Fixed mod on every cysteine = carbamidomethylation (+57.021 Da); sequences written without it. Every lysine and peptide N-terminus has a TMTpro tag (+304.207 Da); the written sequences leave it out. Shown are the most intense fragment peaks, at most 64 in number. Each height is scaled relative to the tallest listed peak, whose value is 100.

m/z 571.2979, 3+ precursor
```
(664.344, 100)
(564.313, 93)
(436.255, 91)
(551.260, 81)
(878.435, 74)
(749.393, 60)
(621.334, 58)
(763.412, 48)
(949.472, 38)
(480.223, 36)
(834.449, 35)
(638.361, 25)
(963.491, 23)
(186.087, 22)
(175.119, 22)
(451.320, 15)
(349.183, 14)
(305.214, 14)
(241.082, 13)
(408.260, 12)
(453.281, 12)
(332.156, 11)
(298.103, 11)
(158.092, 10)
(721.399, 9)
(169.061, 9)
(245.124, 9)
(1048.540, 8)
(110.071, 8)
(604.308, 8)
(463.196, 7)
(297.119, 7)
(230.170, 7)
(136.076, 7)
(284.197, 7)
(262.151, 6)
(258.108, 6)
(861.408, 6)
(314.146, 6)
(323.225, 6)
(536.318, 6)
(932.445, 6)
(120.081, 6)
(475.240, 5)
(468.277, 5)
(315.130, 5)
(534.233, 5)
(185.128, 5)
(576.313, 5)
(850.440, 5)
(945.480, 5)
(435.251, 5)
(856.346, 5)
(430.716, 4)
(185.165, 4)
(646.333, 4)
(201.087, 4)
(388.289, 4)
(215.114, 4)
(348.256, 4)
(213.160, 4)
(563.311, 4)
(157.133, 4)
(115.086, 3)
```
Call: MQGQEAVLAMSSR
Certainty: 99%
Modifications: only the fixed ones; Precursor mass error: +0.1 ppm; Matched intensity: 85%; Source protein: Splicing factor 3B subunit 3 (Sf3b3, Q921M3); Organism: Mus musculus; Precursor neutral mass: 1710.872 Da; Order not fixed by the main ion series: none
Assignments:
```
(664.344, 100) = y6
(564.313, 93) = b2
(436.255, 91) = b1
(551.260, 81) = y5
(878.435, 74) = b5
(749.393, 60) = b4
(621.334, 58) = b3
(763.412, 48) = y7
(949.472, 38) = b6
(480.223, 36) = y4
(834.449, 35) = y8
(638.361, 25) = ?
(963.491, 23) = y9
(186.087, 22) = internal-QG
(175.119, 22) = y1
(451.320, 15) = ?
(349.183, 14) = y3
(305.214, 14) = cleaved tag
(241.082, 13) = ?
(408.260, 12) = a1
(453.281, 12) = ?
(332.156, 11) = y3-NH3
(298.103, 11) = ?
(158.092, 10) = y1-NH3
(721.399, 9) = a4
(169.061, 9) = ?
(245.124, 9) = y2-NH3
(1048.540, 8) = b7
(110.071, 8) = ?
(604.308, 8) = b3-NH3
(463.196, 7) = y4-NH3
(297.119, 7) = internal-GQE-H2O
(230.170, 7) = ?
(136.076, 7) = ?
(284.197, 7) = internal-AVL
(262.151, 6) = y2
(258.108, 6) = internal-QE
(861.408, 6) = b5-NH3
(314.146, 6) = internal-QGQ
(323.225, 6) = ?
(536.318, 6) = a2
(932.445, 6) = b6-NH3
(120.081, 6) = ?
(475.240, 5) = ?
(468.277, 5) = ?
(315.130, 5) = internal-GQE
(534.233, 5) = y5-NH3
(185.128, 5) = internal-LA
(576.313, 5) = ?
(850.440, 5) = a5
(945.480, 5) = y9-H2O
(435.251, 5) = ?
(856.346, 5) = ?
(430.716, 4) = ?
(185.165, 4) = internal-VL-CO
(646.333, 4) = y6-H2O
(201.087, 4) = internal-EA
(388.289, 4) = ?
(215.114, 4) = ?
(348.256, 4) = ?
(213.160, 4) = internal-VL
(563.311, 4) = ?
(157.133, 4) = internal-LA-CO
(115.086, 3) = ?
```

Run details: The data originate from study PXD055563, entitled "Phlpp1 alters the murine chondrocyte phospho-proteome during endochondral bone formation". Origin (species): Mus musculus. Recorded for this sample: material: chondrocytes; extract: total protein (unenriched); fraction: 03. Digest: trypsin. These spectra were measured on Orbitrap Fusion Lumos.